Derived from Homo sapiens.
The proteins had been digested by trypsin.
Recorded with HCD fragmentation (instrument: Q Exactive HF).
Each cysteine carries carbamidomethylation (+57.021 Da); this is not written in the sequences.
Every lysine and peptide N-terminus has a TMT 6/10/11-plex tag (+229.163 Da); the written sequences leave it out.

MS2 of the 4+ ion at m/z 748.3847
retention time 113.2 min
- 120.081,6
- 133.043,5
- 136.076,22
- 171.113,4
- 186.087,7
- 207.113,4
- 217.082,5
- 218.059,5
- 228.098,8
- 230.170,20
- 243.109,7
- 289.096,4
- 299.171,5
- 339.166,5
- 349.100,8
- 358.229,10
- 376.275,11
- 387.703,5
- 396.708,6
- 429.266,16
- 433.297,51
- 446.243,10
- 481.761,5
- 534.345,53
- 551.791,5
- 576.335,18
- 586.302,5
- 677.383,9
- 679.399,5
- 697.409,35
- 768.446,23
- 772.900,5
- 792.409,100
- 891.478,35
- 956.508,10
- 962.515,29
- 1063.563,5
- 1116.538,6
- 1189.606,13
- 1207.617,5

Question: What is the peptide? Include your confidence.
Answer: QAFTDVATGSLGQGLGAACGMAYTGK
Probability correct: 0.99
Also possible: none found

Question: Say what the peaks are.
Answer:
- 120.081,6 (immonium F)
- 133.043,5 (immonium C(cam))
- 136.076,22 (immonium Y)
- 171.113,4 (VA internal)
- 186.087,7 (GQ internal)
- 207.113,4 (unknown)
- 217.082,5 (TD internal)
- 218.059,5 (CG internal)
- 228.098,8 (unknown)
- 230.170,20 (tag ion)
- 243.109,7 (GQG internal)
- 289.096,4 (ACG internal)
- 299.171,5 (LGQ internal)
- 339.166,5 (unknown)
- 349.100,8 (CGM internal)
- 358.229,10 (b1)
- 376.275,11 (y1)
- 387.703,5 (unknown)
- 396.708,6 (unknown)
- 429.266,16 (b2)
- 433.297,51 (y2)
- 446.243,10 (unknown)
- 481.761,5 (unknown)
- 534.345,53 (y3)
- 551.791,5 (unknown)
- 576.335,18 (b3)
- 586.302,5 (unknown)
- 677.383,9 (b4)
- 679.399,5 (y4-18)
- 697.409,35 (y4)
- 768.446,23 (y5)
- 772.900,5 (unknown)
- 792.409,100 (b5)
- 891.478,35 (b6)
- 956.508,10 (y7)
- 962.515,29 (b7)
- 1063.563,5 (b8)
- 1116.538,6 (y8)
- 1189.606,13 (b10-18)
- 1207.617,5 (b10)

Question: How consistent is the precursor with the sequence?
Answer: The theoretical value, m/z 748.3834, yields a relative error of +1.8 ppm.

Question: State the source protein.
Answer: Transketolase (TKT, P29401), residues 115 to 140.

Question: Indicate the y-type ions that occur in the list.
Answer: y1, y2, y3, y4, y5, y7 and y8.

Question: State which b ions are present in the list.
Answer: b1, b2, b3, b4, b5, b6, b7, b8 and b10.